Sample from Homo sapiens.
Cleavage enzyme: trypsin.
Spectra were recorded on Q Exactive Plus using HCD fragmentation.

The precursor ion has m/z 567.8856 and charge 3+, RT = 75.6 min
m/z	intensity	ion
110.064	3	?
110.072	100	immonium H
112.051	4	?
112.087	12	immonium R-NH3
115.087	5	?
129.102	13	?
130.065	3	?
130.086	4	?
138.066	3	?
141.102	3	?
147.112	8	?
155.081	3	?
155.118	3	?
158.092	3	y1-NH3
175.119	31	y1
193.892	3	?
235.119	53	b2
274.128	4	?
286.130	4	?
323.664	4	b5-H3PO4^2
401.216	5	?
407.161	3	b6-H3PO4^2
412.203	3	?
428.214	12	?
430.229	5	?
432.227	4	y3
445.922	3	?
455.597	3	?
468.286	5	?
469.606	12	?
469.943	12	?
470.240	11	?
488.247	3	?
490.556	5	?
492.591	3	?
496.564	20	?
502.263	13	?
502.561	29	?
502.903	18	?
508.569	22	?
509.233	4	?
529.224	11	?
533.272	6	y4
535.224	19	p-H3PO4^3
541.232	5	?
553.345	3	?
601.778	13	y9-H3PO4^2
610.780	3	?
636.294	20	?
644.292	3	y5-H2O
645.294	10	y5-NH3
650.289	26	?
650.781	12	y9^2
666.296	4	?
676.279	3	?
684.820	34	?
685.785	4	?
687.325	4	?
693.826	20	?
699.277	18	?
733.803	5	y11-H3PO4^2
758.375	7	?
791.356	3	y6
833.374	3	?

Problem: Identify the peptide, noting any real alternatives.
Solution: HPS(+79.97)WRS(+79.97)EETQER [0.99]

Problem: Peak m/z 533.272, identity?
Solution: Assignment for m/z 533.272: y4, i.e. the last 4 residues (TQER), charge 1+.

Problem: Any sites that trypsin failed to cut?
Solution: Yes, 1: after R5.

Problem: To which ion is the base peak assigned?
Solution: Assignment for m/z 110.072: immonium H, i.e. the immonium ion of histidine.